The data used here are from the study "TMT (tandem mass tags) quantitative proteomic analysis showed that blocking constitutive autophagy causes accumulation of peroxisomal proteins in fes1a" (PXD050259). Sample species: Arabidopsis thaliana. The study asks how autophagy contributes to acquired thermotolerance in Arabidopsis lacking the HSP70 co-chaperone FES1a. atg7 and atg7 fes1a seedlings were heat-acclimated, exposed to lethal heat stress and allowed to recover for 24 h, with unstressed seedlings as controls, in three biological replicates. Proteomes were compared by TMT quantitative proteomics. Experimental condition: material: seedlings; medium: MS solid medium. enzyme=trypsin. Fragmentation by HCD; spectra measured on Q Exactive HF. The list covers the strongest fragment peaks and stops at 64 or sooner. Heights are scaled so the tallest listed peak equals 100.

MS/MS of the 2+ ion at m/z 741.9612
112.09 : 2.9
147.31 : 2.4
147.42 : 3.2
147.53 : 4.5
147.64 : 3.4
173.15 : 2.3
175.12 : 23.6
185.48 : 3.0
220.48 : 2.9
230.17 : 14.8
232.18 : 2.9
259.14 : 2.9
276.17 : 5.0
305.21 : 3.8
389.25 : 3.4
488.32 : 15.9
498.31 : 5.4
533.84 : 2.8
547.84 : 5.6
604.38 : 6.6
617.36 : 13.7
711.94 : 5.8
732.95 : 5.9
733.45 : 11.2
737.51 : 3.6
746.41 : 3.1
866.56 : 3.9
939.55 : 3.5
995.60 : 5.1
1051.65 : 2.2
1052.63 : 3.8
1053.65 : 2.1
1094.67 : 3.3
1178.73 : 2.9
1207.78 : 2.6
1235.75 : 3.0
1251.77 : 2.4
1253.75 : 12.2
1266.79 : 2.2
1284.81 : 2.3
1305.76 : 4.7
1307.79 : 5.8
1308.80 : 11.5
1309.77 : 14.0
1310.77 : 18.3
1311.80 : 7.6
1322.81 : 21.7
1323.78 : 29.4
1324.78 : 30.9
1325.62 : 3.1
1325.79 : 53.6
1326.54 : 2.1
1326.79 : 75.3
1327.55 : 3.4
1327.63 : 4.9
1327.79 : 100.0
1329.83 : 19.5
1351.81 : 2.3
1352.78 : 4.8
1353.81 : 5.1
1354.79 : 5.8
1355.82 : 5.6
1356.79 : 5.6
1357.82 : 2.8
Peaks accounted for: 175.12 -> y1, 276.17 -> y2, 389.25 -> y3, 488.32 -> y4, 617.36 -> y5, 746.41 -> y6, 737.51 -> b1, 866.56 -> b2, 995.60 -> b3, 1094.67 -> b4, 547.84 -> b4++, 604.38 -> b5++, 1308.80 -> b6, 259.14 -> y2-NH3, 732.95 -> precursor-H2O++, 733.45 -> precursor-NH3++, 112.09 -> imm(R-NH3), 305.21 -> tag ion
Ranking:
1. [TMTpro]-K[TMTpro]EEVITR, 0.99
PTMs: a TMTpro tag on the N-terminus and a TMTpro tag on K1 | Elemental formula: C53[13C]14H117N13[15N]4O19 | Monoisotopic mass: 1481.9063 Da | Share of listed intensity explained: 20% | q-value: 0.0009 | Order not shown by the fragments: none